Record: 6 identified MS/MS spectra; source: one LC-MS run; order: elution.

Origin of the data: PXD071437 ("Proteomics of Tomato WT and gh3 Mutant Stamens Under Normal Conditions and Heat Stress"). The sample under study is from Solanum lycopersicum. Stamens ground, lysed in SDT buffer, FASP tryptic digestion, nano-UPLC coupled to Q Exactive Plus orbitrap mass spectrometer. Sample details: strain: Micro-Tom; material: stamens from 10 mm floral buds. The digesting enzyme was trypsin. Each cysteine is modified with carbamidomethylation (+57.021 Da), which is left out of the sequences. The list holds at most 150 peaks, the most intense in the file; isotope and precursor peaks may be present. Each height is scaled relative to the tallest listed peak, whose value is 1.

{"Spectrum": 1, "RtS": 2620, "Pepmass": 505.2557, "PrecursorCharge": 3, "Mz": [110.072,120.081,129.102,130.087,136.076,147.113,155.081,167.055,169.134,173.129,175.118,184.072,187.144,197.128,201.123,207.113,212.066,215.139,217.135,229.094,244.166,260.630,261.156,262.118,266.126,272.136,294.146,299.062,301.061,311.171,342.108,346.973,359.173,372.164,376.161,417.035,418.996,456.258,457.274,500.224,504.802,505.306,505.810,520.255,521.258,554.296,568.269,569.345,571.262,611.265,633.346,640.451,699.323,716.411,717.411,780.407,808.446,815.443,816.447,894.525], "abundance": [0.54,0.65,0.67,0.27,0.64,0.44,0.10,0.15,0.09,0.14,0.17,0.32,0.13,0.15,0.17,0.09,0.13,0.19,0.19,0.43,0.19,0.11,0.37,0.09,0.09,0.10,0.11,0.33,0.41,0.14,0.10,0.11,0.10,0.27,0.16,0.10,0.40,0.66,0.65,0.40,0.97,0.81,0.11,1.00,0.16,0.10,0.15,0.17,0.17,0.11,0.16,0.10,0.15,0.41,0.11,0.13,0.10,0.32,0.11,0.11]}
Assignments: 129.102 -> y(1)-H2O | 457.274 -> y(4) | 120.081 -> immonium F | 110.072 -> immonium H | 147.113 -> y(1) | 500.224 -> b(4) | 261.156 -> y(2) | 815.443 -> y(7) | 130.087 -> y(1)-NH3 | 372.164 -> b(3) | 571.262 -> b(5) | 699.323 -> b(6) | 311.171 -> internal NPV | 816.447 -> y(7) 13C | 554.296 -> y(5)-NH3 | 359.173 -> internal PFN | 207.113 -> a(2)
Suggested sequence: SFHQAQPFNPVNK
Reliability: 0.99
Modified residues: none
Matched intensity: 34%

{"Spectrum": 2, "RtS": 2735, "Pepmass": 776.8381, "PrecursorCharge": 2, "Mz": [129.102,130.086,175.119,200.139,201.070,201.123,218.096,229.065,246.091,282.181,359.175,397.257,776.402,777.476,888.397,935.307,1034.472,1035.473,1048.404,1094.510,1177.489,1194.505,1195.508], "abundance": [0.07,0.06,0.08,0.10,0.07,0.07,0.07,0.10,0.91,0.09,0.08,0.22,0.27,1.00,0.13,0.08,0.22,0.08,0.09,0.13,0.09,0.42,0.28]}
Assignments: 246.091 -> b(2) | 1194.505 -> y(9) | 1195.508 -> y(9) 13C | 1034.472 -> y(8) | 397.257 -> y(3) | 888.397 -> y(7)-NH3 | 229.065 -> b(2)-NH3 | 1035.473 -> y(8) 13C | 359.175 -> b(3) | 129.102 -> y(1)-H2O | 218.096 -> a(2) | 130.086 -> y(1)-NH3
Suggested sequence: MNICEQCGYHLK
Reliability: 0.90
Modified residues: only the fixed ones
Matched intensity: 56%

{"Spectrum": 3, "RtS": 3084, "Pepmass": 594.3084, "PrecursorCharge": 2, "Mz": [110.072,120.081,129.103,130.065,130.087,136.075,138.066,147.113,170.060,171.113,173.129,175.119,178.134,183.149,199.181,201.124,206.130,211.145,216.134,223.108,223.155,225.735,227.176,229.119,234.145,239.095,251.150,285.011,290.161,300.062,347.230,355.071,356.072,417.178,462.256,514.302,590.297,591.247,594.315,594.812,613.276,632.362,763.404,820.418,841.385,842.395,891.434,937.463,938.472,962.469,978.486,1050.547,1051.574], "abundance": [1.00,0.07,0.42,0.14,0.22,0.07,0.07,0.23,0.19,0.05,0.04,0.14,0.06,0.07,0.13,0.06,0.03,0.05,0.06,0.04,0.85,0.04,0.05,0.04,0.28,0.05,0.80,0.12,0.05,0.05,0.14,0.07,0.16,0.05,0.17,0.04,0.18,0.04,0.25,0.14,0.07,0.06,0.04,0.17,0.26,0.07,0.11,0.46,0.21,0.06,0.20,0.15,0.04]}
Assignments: 110.072 -> immonium H | 223.155 -> a(2) | 251.150 -> b(2) | 937.463 -> y(9) | 129.103 -> y(1)-H2O | 234.145 -> y(2) | 841.385 -> b(8) | 147.113 -> y(1) | 130.087 -> y(1)-NH3 | 938.472 -> y(9) 13C | 462.256 -> y(4) | 1050.547 -> y(10) | 347.230 -> y(3) | 613.276 -> b(6) | 842.395 -> b(8) 13C | 216.134 -> y(2)-H2O | 632.362 -> y(6) | 201.124 -> internal LS | 417.178 -> internal MGLD | 171.113 -> internal GL | 763.404 -> y(7) | 173.129 -> internal LS-CO | 229.119 -> internal LD
Suggested sequence: HLSSMGLDLSK
Reliability: 0.99
Modified residues: none
Matched intensity: 66%

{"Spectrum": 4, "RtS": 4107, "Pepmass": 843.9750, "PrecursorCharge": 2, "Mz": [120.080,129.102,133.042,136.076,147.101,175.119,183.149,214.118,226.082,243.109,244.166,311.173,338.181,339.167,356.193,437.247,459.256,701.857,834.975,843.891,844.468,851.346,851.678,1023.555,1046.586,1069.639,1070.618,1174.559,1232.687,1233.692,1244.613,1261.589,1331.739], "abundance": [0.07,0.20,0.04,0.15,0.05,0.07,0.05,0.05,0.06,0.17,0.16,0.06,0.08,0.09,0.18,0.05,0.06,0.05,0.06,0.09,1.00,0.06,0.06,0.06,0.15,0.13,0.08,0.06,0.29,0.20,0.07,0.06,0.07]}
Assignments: 1232.687 -> y(11) | 1233.692 -> y(11) 13C | 129.102 -> y(1)-H2O | 356.193 -> b(3) | 243.109 -> b(2) | 244.166 -> y(2) | 136.076 -> immonium Y | 1069.639 -> y(10) | 339.167 -> b(3)-NH3 | 338.181 -> b(3)-H2O | 834.975 -> parent-H2O^2+ | 226.082 -> b(2)-NH3 | 437.247 -> b(4)-H2O | 214.118 -> internal GGV
Suggested sequence: QNLVYGGVELELKPK
Reliability: 0.90
Modified residues: none
Matched intensity: 46%

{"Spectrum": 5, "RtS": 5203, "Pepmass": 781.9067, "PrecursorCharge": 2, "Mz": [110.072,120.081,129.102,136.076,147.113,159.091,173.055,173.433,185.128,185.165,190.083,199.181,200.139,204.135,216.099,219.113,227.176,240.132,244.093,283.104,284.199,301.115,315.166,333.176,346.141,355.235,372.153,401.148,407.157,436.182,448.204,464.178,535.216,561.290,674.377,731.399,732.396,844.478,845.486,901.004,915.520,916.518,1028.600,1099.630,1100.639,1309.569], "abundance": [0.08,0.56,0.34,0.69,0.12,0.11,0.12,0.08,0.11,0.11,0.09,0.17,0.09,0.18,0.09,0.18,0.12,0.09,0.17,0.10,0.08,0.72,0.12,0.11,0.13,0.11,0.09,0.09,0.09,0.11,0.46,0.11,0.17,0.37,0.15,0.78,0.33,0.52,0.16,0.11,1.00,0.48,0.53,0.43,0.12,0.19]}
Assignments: 915.520 -> y(9) | 731.399 -> y(7) | 301.115 -> b(3) | 136.076 -> immonium Y | 1028.600 -> y(10) | 844.478 -> y(8) | 916.518 -> y(9) 13C | 448.204 -> y(4) | 1099.630 -> y(11) | 561.290 -> y(5) | 129.102 -> y(1)-H2O | 732.396 -> y(7) 13C | 204.135 -> y(2) | 244.093 -> internal DQ | 199.181 -> internal LL-CO | 535.216 -> b(5) | 845.486 -> y(8) 13C | 674.377 -> y(6) | 1100.639 -> y(11) 13C | 227.176 -> internal LL | 173.055 -> b(2) | 147.113 -> y(1) | 315.166 -> y(3)-H2O | 464.178 -> b(4) | 185.128 -> internal AI | 355.235 -> internal IALG | 436.182 -> a(4) | 333.176 -> y(3) | 283.104 -> b(3)-H2O | 216.099 -> internal DQ-CO | 407.157 -> internal DQY | 284.199 -> internal LGL
Suggested sequence: GDQYAIALGLLDEGK
Reliability: 0.99
Modified residues: none
Matched intensity: 82%

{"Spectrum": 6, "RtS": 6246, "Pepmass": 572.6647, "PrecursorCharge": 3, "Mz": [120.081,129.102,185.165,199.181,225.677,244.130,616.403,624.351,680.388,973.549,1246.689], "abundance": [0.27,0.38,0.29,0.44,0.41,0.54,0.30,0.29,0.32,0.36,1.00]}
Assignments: 1246.689 -> y(11) | 244.130 -> b(3) | 129.102 -> y(1)-H2O | 973.549 -> y(8) | 680.388 -> y(12)^2+ | 616.403 -> y(5)
Suggested sequence: SGVILSSVDELIDKLK
Reliability: 0.90
Modified residues: none
Matched intensity: 63%